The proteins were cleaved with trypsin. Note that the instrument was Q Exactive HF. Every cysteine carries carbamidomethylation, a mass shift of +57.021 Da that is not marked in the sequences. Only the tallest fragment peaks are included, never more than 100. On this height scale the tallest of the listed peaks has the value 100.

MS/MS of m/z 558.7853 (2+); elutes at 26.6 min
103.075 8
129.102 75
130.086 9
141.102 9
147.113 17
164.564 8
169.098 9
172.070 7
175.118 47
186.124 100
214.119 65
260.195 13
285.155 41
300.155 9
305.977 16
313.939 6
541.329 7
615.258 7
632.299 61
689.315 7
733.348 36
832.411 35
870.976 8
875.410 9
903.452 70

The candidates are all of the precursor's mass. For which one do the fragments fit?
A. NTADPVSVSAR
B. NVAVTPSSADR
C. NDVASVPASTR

Option B, NVAVTPSSADR.

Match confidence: high, 99%
Peak assignments:
ion	m/z
y1	175.118
y6	632.299
y7	733.348
y8	832.411
y9	903.452
b2	214.119
b3	285.155
a2	186.124